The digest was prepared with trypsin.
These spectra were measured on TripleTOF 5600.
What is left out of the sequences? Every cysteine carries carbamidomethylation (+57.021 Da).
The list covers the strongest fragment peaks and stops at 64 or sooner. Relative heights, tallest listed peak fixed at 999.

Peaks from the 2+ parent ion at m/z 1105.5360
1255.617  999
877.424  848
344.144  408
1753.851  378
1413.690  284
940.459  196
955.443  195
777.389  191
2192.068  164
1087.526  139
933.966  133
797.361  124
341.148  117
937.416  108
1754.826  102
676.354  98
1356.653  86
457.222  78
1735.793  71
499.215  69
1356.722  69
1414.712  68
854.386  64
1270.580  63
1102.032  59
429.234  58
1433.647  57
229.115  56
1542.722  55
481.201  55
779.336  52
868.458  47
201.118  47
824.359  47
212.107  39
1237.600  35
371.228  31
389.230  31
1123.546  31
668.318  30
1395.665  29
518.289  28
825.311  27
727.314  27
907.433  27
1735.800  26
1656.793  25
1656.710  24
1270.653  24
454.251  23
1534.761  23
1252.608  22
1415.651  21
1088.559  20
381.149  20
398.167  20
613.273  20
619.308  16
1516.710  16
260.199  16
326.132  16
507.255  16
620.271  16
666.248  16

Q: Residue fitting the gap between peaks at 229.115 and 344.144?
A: The two peaks differ by 115.029; this matches aspartate (D), residue mass 115.027.

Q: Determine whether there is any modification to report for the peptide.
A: Negative.

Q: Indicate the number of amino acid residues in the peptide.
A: The peptide has 20 residues.

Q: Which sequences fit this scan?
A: DLDLPNEGTPAFYTGTEELK
Confidence: probable, 90%

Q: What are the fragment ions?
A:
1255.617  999 y11
877.424  848 y16++
344.144  408 b3
1753.851  378 y16
1413.690  284 y13
940.459  196 y8
955.443  195 b9
777.389  191 y7
2192.068  164 ?
1087.526  139 y9
933.966  133 y17++
797.361  124 b7
341.148  117 ?
937.416  108 b9-H2O
1754.826  102 ?
676.354  98 y6
1356.653  86 y12
457.222  78 b4
1735.793  71 ?
499.215  69 internal-PNEGT
1356.722  69 ?
1414.712  68 ?
854.386  64 b8
1270.580  63 b12
1102.032  59 ?
429.234  58 a4
1433.647  57 b13
229.115  56 b2
1542.722  55 y14
481.201  55 ?
779.336  52 ?
868.458  47 ?
201.118  47 ?
824.359  47 ?
212.107  39 ?
1237.600  35 y11-H2O
371.228  31 y3-H2O
389.230  31 ?
1123.546  31 b11
668.318  30 b6
1395.665  29 y13-H2O
518.289  28 y4
825.311  27 ?
727.314  27 ?
907.433  27 ?
1735.800  26 y16-H2O
1656.793  25 y15
1656.710  24 ?
1270.653  24 ?
454.251  23 ?
1534.761  23 ?
1252.608  22 b12-H2O
1415.651  21 b13-H2O
1088.559  20 ?
381.149  20 ?
398.167  20 internal-PNEG
613.273  20 ?
619.308  16 y11-H2O++
1516.710  16 b14-H2O
260.199  16 y2
326.132  16 b3-H2O
507.255  16 ?
620.271  16 ?
666.248  16 ?